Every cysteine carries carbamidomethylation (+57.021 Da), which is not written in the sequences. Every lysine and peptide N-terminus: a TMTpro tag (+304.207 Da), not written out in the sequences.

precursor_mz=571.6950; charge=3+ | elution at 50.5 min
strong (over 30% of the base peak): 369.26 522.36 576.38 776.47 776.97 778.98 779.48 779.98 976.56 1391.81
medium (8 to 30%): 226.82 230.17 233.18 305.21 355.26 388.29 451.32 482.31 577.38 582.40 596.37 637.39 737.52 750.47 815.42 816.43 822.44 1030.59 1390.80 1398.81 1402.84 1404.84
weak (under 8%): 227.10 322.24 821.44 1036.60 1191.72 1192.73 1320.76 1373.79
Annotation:
  451.32 y1 +K
  522.36 y2 +A
  637.39 y3 +D
  750.47 y4 +L
  976.56 y6 +PE
  737.52 b1 +K
  369.26 b1^2
  482.31 b3^2 +PE
  1191.72 b5 +LD
  596.37 b5^2
  305.21 whole tag
  1192.73 b5 M+1
Interpretation: KPELDAK
Certainty: 99%
Competing matches: none in contention
Elemental formula: C59[13C]21H136N12[15N]6O21
Monoisotopic mass: 1712.0654 Da
Explained intensity: 31%
Bond coverage: 5 of 6
Neutral mass: 1712.063 Da
Order not shown by the fragments: P2-E3

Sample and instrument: Digestion: trypsin. Measurements were performed with Orbitrap Fusion Lumos as the instrument.